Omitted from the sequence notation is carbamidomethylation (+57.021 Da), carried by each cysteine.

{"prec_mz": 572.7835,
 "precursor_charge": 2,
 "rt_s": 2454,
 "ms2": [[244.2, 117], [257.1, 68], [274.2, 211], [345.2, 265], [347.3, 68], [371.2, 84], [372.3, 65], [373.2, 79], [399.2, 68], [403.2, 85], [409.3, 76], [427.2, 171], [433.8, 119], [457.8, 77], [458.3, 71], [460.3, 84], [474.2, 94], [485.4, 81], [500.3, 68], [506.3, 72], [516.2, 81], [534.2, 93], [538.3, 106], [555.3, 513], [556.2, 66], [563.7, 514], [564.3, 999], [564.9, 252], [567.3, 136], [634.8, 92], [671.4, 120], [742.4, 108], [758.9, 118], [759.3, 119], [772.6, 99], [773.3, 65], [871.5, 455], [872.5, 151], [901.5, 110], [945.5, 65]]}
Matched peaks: y2 = 244.2; b2-NH3 = 257.1; b2 = 274.2; y3 = 372.3; b3 = 403.2; y8-H2O^2 = 427.2; b4 = 474.2; y4 = 485.4; y9^2 = 516.2; prec-H2O^2 = 564.3; y6 = 671.4; y7 = 742.4; b7 = 773.3; y8 = 871.5; y8+i = 872.5; b8 = 901.5
Ranked matches:
  ICEAADLQPK (confident, 99%)
PTMs: only the fixed ones
Elemental formula: C48H81N13O17S
Calculated monoisotopic mass: 1143.5594 Da
Cleavages seen: 7 of 9
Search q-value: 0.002
Protein: Diaminopimelate decarboxylase (AB1Y20_009082, A0AB34K3T7)
Location: 217-226
Precursor neutral mass: 1143.552 Da

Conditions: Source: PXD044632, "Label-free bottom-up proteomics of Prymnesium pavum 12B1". Taxon: Prymnesium parvum. Sample details: strain: 12B1; material: lyophilized cell pellet; extract: tryptic peptides (urea/SDS lysate). Digestion protease: trypsin. Fragmentation was carried out by CID, with Orbitrap Fusion as the instrument. Fragments were measured at unit resolution, so match them within 0.5 m/z.